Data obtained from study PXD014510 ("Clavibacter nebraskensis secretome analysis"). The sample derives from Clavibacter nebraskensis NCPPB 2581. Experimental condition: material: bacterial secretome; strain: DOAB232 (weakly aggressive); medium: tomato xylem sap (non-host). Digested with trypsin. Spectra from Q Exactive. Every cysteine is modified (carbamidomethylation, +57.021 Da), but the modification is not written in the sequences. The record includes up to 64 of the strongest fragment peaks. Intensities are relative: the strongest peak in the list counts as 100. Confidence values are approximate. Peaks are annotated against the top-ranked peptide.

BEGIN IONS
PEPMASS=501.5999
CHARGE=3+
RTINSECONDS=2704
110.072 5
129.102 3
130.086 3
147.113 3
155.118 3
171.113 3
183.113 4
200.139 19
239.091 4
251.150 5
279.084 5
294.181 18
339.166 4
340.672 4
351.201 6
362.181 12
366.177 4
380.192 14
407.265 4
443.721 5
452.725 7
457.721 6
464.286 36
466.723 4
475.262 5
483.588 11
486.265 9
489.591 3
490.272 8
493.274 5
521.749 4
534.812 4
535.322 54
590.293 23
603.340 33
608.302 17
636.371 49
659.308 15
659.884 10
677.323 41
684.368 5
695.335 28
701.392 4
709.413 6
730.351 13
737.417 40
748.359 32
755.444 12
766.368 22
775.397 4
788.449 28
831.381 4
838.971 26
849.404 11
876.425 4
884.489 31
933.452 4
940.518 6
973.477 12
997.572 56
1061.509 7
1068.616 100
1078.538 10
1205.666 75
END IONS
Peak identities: 147.113 y1; 294.181 y2; 407.265 y3; 464.286 y4; 535.322 y5; 636.371 y6; 737.417 y7; 380.192 b3; 493.274 b4; 608.302 b5; 695.335 b6; 766.368 b7; 129.102 y1-18; 130.086 y1-17; 362.181 b3-18; 475.262 b4-18; 590.293 b5-18; 677.323 b6-18; 339.166 b6-18(2+); 748.359 b7-18; 849.404 b8-18; 171.113 int. GI; 251.150 int. LH; 366.177 int. HLD; 110.072 imm H
Top hit: ELHLDSATTAGIFK - confident
Calculated monoisotopic mass: 1501.7777 Da; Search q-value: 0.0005; Taxon: Clavibacter nebraskensis; Observed mass: 1501.778 Da; Stretches of unproven order: E1-H3
Another precursor seems to contribute: NIPTGTVIHAIELRPGGGAK, charge 4, m/z 501.04; its peaks: 486.265 y6; 884.489 y9; 997.572 y10; 1068.616 y11; 1205.666 y12